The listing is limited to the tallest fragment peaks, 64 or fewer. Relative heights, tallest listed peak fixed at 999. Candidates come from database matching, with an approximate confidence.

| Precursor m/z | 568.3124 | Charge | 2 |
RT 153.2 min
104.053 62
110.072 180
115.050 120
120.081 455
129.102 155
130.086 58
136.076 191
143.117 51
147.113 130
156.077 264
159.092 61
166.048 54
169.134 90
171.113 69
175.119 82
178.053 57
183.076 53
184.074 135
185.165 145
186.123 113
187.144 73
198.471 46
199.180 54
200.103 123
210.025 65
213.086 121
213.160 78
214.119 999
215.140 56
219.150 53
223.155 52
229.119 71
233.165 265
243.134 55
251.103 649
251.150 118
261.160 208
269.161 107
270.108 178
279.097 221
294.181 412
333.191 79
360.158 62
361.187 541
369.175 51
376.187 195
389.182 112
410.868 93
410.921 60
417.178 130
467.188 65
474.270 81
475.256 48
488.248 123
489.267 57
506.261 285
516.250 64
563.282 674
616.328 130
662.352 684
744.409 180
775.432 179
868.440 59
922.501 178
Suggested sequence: [Carbamyl]-AVFIVGPDFK, 90%
PTMs: carbamylation on the N-terminus | Monoisotopic mass: 1134.6073 Da | Mass error: +2.6 ppm | Share of listed intensity explained: 61% | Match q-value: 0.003 | Protein match: Thioredoxin domain-containing protein (DPMN_148507, A0A9D4F9Z3) | Protein positions: 134-143 | Residues the ladder does not order: P7-D8
Fragment annotation:
- 115.050: b1
- 120.081: F immonium
- 129.102: y1-18
- 130.086: y1-17
- 147.113: y1
- 185.165: internal IV-28
- 186.123: a2
- 213.086: internal PD
- 213.160: internal IV
- 214.119: b2
- 233.165: internal FI-28
- 261.160: internal FI
- 270.108: internal GPD
- 294.181: y2
- 333.191: a3
- 360.158: internal PDF
- 361.187: b3
- 369.175: internal VGPD
- 417.178: internal GPDF
- 474.270: b4
- 488.248: y4-18
- 506.261: y4
- 563.282: y5
- 662.352: y6
- 775.432: y7
- 922.501: y8

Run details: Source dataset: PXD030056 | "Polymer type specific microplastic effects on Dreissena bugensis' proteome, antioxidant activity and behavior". The origin of the sample is Dreissena rostriformis bugensis. Experimental condition: material: digestive gland. The digesting enzyme was trypsin. What were the spectra measured on? Q Exactive HF-X.